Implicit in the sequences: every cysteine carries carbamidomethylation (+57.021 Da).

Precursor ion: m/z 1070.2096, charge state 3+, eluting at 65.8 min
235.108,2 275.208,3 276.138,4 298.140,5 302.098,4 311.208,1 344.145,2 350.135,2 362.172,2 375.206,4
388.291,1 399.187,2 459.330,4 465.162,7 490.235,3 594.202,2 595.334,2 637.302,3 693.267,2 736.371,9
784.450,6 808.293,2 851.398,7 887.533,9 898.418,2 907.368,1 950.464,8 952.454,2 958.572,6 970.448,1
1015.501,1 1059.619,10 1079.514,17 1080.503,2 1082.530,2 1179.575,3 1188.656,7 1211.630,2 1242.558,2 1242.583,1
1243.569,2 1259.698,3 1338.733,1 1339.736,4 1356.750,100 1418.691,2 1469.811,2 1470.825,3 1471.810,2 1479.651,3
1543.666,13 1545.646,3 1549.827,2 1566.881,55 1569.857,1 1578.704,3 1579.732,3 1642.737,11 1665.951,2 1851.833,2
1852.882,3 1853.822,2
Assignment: M(+15.99)KVDFVDVEYADDVPLPAETASQNVALKK
Assignment confidence: high, 99%
Other contenders: -
Modifications: oxidation on M1
Elemental formula: C142H226N34O48S
Calculated mass: 3207.6009 Da
Share of listed intensity explained: 83%
Taxon: Sordaria macrospora
Residues the ladder does not order: M1-K2, A11-D13, P15-L16, S22-V25
Identified fragments: 235.11 int(YA); 275.21 y2; 276.14 b2; 298.14 int(PAE); 302.10 int(ADD); 311.21 b3-CH4SO; 344.15 int(DVE); 350.14 int(YAD); 362.17 int(VDF); 375.21 b3; 388.29 y3; 399.19 int(PAET); 459.33 y4; 465.16 int(YADD); 490.24 b4; 637.30 b5; 736.37 b6; 851.40 b7; 887.53 y8; 950.46 b8; 958.57 y9; 1059.62 y10; 1079.51 b9; 1188.66 y11; 1242.58 b10; 1259.70 y12; 1338.73 y13-H2O; 1339.74 y13-NH3; 1356.75 y13; 1543.67 b13; 1566.88 y15; 1642.74 b14; 1665.95 y16; 1852.88 b16

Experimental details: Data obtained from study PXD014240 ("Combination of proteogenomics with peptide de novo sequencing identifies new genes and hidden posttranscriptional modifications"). The sample is from Sordaria macrospora. Proteolysis was carried out with trypsin.